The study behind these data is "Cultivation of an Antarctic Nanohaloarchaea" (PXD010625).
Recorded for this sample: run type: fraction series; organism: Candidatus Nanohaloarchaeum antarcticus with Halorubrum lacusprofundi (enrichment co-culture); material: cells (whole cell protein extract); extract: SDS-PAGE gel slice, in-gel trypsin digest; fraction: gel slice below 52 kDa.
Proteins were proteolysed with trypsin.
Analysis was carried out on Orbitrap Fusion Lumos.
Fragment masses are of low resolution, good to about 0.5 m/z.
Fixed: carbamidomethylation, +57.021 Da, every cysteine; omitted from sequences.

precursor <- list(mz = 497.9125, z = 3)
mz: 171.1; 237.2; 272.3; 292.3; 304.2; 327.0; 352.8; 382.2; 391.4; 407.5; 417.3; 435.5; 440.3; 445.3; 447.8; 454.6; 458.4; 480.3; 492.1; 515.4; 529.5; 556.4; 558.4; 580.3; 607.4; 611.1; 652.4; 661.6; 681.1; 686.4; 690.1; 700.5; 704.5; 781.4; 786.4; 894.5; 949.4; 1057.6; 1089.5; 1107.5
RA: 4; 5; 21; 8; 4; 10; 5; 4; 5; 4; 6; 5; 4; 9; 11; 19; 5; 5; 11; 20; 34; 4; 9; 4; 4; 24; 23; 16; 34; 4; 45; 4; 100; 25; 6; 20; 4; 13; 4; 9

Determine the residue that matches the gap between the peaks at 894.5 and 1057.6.
The distance between the peaks is 163.1, which fits the residue mass of tyrosine (Y), 163.1.

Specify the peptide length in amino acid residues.
Length: 13 residues.

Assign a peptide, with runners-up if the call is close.
LGTYYLEHGGEPR (prob. 0.99)

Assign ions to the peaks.
171.1: b2; 272.3: y2 or b3; 327.0: y6++; 382.2: y7-H2O++; 391.4: y7++; 417.3: b4-H2O; 440.3: y4-H2O; 447.8: y8++; 458.4: y4; 480.3: b8-H2O++; 492.1: precursor-H2O+++; 515.4: y5; 529.5: y9++; 580.3: b5-H2O; 611.1: y10++ or b11++; 652.4: y6; 661.6: y11++; 681.1: y12-H2O++; 690.1: y12++; 781.4: y7; 894.5: y8; 1057.6: y9

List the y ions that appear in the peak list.
y4, y5, y6, y7, y8, y9, y11 and y12.